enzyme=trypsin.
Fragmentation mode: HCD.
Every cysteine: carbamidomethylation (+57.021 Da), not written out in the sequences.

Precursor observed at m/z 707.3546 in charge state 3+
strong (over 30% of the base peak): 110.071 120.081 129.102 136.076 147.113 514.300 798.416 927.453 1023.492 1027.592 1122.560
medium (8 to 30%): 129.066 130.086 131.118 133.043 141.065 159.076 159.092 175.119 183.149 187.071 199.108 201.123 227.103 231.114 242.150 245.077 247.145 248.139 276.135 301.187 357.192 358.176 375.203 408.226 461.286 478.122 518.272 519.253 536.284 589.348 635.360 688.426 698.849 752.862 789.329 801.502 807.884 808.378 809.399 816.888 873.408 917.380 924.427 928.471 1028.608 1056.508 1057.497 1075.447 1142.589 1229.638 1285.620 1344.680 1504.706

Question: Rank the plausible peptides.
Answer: QFVLQCDSDPELVQWKK, probability 99%

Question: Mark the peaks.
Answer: [(120.081, "immonium F"), (129.102, "y1-H2O"), (130.086, "y1-NH3"), (133.043, "immonium C(cam)"), (147.113, "y1"), (159.092, "immonium W"), (199.108, "PE-CO internal"), (227.103, "PE internal"), (242.150, "LQ internal"), (247.145, "FV internal"), (248.139, "a2"), (276.135, "b2"), (357.192, "b3-H2O"), (358.176, "b3-NH3"), (375.203, "b3"), (461.286, "y3"), (478.122, "CDSD internal"), (514.300, "y8++"), (589.348, "y4"), (752.862, "y12++"), (801.502, "y6"), (807.884, "y13-H2O++"), (808.378, "y13-NH3++"), (816.888, "y13++"), (1027.592, "y8"), (1075.447, "b9-H2O"), (1229.638, "y10"), (1344.680, "y11"), (1504.706, "y12")]
Apparently also in the isolation window: ADETKDEQFEEYVQNFK (3+), giving b2 187.071, y3 408.226, y4 536.284, b7 789.329, y6 798.416, b8 917.380, y7 927.453